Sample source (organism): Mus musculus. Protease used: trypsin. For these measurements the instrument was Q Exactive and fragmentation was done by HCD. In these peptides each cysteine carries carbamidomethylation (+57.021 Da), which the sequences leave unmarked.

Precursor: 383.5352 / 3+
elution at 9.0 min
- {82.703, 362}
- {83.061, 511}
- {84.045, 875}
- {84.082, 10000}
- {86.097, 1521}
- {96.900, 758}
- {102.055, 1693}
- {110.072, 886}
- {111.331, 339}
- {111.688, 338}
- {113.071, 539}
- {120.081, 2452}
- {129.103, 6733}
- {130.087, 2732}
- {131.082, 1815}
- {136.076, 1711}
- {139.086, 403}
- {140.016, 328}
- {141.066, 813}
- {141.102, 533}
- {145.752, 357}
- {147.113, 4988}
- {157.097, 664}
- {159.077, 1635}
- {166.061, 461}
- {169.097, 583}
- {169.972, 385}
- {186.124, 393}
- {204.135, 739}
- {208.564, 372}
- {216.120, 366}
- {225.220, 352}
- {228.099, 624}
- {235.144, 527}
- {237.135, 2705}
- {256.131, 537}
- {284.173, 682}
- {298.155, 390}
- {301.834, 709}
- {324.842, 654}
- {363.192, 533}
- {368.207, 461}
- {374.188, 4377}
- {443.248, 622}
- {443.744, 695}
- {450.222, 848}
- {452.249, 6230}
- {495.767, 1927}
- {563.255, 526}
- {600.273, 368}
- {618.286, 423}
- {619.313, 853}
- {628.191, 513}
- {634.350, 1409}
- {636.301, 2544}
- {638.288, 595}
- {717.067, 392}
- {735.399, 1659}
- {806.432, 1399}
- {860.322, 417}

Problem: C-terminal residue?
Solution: Lysine, symbol K.

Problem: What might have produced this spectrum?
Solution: ASSPATSSQGKK, very strong

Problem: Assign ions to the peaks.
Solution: 84.08 [immonium K-NH3], 129.10 [y1-H2O], 452.25 [y9^2+], 147.11 [y1], 130.09 [y1-NH3], 495.77 [y10^2+], 131.08 [a2], 735.40 [y7], 159.08 [b2], 634.35 [y6], 806.43 [y8], 84.05 [immonium Q-NH3], 141.07 [b2-H2O], 301.83 [y9^3+], 228.10 [b3-H2O], 443.25 [y9-H2O^2+], 256.13 [int SPA], 368.21 [y7^2+]